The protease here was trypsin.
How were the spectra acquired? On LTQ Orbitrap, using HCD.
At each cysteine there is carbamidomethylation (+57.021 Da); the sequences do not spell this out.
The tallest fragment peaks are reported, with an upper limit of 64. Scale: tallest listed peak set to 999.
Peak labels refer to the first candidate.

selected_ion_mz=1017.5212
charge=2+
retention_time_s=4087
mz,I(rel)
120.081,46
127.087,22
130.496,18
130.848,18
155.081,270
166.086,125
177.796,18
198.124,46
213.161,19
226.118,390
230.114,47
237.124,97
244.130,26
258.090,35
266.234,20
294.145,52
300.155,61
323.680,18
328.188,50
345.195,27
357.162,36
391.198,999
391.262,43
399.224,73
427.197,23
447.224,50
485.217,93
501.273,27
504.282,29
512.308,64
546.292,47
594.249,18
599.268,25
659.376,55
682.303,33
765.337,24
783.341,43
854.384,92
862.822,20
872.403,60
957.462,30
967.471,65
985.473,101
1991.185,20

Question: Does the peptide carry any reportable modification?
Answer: Modifications to report: none.

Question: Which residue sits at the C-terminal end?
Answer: Phenylalanine [F].

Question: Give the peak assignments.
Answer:
166.086 y1
237.124 y2
294.145 y3
391.198 y4
504.282 y5
213.161 b2
328.188 b3
399.224 b4
512.308 b5
659.376 b6
127.087 int. PG-28
155.081 int. PG
226.118 int. PGA
258.090 int. PC
300.155 int. LDA
357.162 int. PCV
447.224 int. DALF
485.217 int. PCVQ
120.081 F immonium

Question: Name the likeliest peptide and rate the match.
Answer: VLDALFPCVQGGTTAIPGAF [near certain, 99%]

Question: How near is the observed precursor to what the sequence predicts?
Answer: Calculated m/z 1017.5219 implies an error of -0.7 ppm.

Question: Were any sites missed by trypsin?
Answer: It has none.